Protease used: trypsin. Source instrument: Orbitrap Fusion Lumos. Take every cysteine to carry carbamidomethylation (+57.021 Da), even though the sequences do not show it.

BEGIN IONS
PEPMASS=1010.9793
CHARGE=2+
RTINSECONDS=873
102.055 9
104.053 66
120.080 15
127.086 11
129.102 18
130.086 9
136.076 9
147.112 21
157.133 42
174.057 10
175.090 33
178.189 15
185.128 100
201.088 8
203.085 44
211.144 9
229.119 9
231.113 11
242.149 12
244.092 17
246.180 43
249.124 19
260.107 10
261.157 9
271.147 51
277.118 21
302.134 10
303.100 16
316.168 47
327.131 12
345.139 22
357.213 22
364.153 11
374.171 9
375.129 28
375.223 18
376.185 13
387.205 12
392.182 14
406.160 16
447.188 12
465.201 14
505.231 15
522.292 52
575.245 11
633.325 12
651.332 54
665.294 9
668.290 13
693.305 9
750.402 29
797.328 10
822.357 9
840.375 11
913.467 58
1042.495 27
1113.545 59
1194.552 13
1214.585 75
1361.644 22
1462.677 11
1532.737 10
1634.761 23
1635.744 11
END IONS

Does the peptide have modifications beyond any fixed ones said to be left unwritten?
No reportable modification.

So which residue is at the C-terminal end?
The residue is lysine (K).

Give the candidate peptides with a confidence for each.
  LAMAGDTFTAEYVEFEVK - 99%

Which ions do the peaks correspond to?
147.112 y1, 246.180 y2, 375.223 y3, 522.292 y4, 651.332 y5, 750.402 y6, 913.467 y7, 1042.495 y8, 1113.545 y9, 1214.585 y10, 1361.644 y11, 1634.761 y14, 185.128 b2, 316.168 b3, 387.205 b4, 129.102 y1-H2O, 130.086 y1-NH3, 357.213 y3-H2O, 633.325 y5-H2O, 157.133 a2, 175.090 internal AM-CO, 201.088 internal AE, 203.085 internal AM, 229.119 internal VE, 231.113 internal TF-H2O, 244.092 internal AGD, 249.124 internal TF, 260.107 internal MAG, 277.118 internal EF, 302.134 internal TAE, 345.139 internal AGDT, 374.171 internal EYV-H2O, 376.185 internal VEF, 392.182 internal EYV, 406.160 internal EFE, 505.231 internal VEFE, 102.055 E immonium, 104.053 M immonium, 120.080 F immonium, 136.076 Y immonium

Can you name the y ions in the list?
y1, y2, y3, y4, y5, y6, y7, y8, y9, y10, y11 and y14.

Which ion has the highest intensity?
m/z 185.128 = b2; the first 2 residues (LA), charge 1+.